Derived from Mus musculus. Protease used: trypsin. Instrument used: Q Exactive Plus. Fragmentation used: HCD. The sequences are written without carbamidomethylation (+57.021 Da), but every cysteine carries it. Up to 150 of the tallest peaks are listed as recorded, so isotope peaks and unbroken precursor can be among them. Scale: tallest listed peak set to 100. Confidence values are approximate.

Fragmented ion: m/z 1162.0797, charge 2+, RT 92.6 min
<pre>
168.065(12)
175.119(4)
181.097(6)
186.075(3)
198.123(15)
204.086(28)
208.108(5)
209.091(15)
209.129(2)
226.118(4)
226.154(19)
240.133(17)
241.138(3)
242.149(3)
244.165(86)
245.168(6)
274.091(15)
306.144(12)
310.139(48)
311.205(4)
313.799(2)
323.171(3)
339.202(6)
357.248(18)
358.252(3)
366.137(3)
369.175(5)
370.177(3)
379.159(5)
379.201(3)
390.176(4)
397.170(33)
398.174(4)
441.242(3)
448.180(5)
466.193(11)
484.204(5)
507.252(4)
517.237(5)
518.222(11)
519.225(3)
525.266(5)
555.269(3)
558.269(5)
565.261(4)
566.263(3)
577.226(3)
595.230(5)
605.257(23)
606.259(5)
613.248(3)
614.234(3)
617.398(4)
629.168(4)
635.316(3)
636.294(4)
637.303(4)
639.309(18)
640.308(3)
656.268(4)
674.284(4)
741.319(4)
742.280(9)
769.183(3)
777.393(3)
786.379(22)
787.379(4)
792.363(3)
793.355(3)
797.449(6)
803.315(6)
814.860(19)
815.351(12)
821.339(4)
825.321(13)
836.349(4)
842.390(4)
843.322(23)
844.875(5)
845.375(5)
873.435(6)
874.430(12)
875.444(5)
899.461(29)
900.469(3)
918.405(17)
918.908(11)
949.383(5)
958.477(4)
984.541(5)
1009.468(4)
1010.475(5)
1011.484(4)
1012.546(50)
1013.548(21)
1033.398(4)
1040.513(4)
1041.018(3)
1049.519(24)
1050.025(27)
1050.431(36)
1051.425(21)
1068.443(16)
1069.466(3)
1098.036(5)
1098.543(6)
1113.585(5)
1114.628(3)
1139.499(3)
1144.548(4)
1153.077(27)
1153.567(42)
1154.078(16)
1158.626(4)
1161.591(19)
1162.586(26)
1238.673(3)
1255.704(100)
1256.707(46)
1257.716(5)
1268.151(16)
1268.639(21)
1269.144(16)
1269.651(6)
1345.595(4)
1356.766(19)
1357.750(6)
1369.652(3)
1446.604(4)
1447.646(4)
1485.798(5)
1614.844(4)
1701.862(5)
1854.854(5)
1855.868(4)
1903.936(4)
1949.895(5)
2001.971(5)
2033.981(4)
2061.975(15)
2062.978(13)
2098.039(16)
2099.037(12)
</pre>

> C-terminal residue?
Lysine (K)

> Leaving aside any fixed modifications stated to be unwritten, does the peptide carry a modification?
The answer is no.

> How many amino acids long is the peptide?
Peptide length = 21 residues.

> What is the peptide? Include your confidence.
QPPPDSSEETPPTTQNFIIPK
Confidence in the match: 0.99

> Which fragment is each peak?
y2 = 244.165 | y3 = 357.248 | y5 = 617.398 | y11 = 1255.704 | y12 = 1356.766 | y13 = 1485.798 | y14 = 1614.844 | y15 = 1701.862 | y17 = 1903.936 | y19 = 2098.039 | y19^2 = 1049.519 | y20^2 = 1098.036 | b2 = 226.118 | b3 = 323.171 | b10 = 1068.443 | y2-18 = 226.154 | y11-17 = 1238.673 | y19-18^2 = 1040.513 | b2-18 = 208.108 | b2-17 = 209.091 | b3-17 = 306.144 | b5-18 = 517.237 | b5-17 = 518.222 | b6-17 = 605.257 | b8-17 = 821.339 | b9-18 = 949.383 | b10-18 = 1050.431 | b13-18 = 1345.595 | b14-17 = 1447.646 | b18-17 = 1949.895 | b19-18 = 2061.975 | a2 = 198.123 | p-18^2 = 1153.077 | p-17^2 = 1153.567 | int. PPD = 310.139 | int. QNF = 390.176 | int. PPDS = 397.170 | int. PPDSS = 484.204 | int. PPTTQ = 525.266 | int. PPDSSE = 613.248 | int. PPTTQN = 639.309 | y2+i = 245.168 | y3+i = 358.252 | int. PPDS+i = 398.174 | b5-17+i = 519.225 | b6-17+i = 606.259 | int. PPTTQN+i = 640.308 | y19-18^2+i = 1041.018 | y19^2+i = 1050.025 | b10-18+i = 1051.425 | y20^2+i = 1098.543 | p-17^2+i = 1154.078 | y11+i = 1256.707 | y11+2i = 1257.716 | b19-18+i = 2062.978 | y19+i = 2099.037